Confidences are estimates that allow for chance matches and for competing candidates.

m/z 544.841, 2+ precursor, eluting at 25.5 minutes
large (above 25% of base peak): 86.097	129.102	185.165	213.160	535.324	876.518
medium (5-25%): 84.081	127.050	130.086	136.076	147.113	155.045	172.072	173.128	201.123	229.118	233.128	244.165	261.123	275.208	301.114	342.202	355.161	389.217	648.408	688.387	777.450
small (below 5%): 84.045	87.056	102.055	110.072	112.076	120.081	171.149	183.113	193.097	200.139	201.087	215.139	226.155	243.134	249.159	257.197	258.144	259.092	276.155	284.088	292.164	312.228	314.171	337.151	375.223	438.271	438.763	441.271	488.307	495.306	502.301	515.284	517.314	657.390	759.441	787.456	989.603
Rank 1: VLVEIPYKK
Certainty: confident, 99%
Modified residues: none
Elemental formula: C53H89N11O13
Calculated mass: 1087.6641 Da
Backbone bonds with an ion: 8 of 8
Protein match: Protein translocase subunit SecD (secD, A3DDV9)
Protein positions: 100-108
Neutral mass: 1087.667 Da
Residues whose order the peaks leave open: none
Matched peaks:
147.113 y1 +K
275.208 y2 +K
438.271 y3 +Y
535.324 y4 +P
648.408 y5 +I
777.450 y6 +E
876.518 y7 +V
438.763 y7^2+
989.603 y8 +L
495.306 y8^2+
213.160 b2 +VL
312.228 b3 +V
441.271 b4 +E
129.102 y1-H2O
130.086 y1-NH3
257.197 y2-H2O
517.314 y4-H2O
759.441 y6-H2O
185.165 a2
201.123 internal-VE-CO
215.139 internal-EI-CO
229.118 internal-VE
233.128 internal-PY-CO
243.134 internal-EI
261.123 internal-PY
292.164 internal-YK
342.202 internal-LVE
389.217 internal-PYK
502.301 internal-IPYK
84.045 imm(E-H2O)
84.081 imm(K-NH3)
86.097 imm(L/I)
102.055 imm(E)
136.076 imm(Y)
Probable second peptide in the scan: GNEVAELVEK/2 at m/z 544.29, with b2 172.072, y2 276.155, b3 301.114, y3 375.223, y4 488.307, y6 688.387, y7 787.456

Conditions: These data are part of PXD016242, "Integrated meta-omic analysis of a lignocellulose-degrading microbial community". enzyme=trypsin. The mass spectrometer used was Q Exactive, with HCD as the fragmentation method.